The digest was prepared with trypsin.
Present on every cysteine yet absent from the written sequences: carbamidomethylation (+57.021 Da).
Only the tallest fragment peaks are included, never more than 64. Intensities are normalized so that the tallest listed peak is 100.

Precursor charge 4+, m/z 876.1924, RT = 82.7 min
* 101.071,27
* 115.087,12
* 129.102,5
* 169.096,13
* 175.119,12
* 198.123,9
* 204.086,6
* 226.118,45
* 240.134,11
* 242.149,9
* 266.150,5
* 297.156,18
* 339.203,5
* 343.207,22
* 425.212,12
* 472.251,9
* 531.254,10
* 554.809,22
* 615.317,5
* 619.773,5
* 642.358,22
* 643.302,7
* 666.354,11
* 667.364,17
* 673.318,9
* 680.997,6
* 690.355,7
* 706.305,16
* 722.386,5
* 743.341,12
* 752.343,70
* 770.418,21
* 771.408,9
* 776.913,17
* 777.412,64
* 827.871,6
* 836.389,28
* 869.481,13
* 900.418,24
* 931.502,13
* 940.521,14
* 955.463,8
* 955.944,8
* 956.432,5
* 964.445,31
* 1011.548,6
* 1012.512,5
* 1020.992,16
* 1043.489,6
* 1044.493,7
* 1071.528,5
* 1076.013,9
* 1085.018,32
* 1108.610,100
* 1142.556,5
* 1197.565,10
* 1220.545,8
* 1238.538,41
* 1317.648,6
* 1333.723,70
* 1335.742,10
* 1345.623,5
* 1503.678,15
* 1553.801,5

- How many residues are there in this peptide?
  It contains 32 residues.

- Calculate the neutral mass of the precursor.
  Subtract 1.00728 from the m/z and multiply the result by 4: 3500.740 Da.

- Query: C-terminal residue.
  R = arginine.

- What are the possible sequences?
  EEDLSHRNQEPPAPAQQLQPQPAAVQGLEPAR
How sure: 0.99

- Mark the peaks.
  immonium Q = 101.071 | int. PA = 169.096 | y1 = 175.119 | int. QP-CO = 198.123 | int. QP = 226.118 | int. APA = 240.134 | int. QL = 242.149 | int. PPA = 266.150 | int. PAQ = 297.156 | int. LQP = 339.203 | y3 = 343.207 | int. PAQQ = 425.212 | y4 = 472.251 | y11^2 = 554.809 | b10^2 = 619.773 | y6 = 642.358 | b17^3 = 643.302 | int. PAQQLQ = 666.354 | y13^2 = 667.364 | b18^3 = 680.997 | y14-H2O^2 = 722.386 | b13-H2O^2 = 743.341 | b13^2 = 752.343 | y7 = 770.418 | b15-NH3^2 = 827.871 | b15^2 = 836.389 | y8 = 869.481 | b16^2 = 900.418 | y9 = 940.521 | b17-NH3^2 = 955.944 | b17^2 = 964.445 | y10 = 1011.548 | b18^2 = 1020.992 | b19-H2O^2 = 1076.013 | b19^2 = 1085.018 | y11 = 1108.610 | b21^2 = 1197.565 | b10 = 1238.538 | y13 = 1333.723 | b13 = 1503.678

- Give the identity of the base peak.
  It is y11 at m/z 1108.610: the last 11 residues (PAAVQGLEPAR), charge 1+.

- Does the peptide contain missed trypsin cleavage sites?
  1, C-terminal to R7.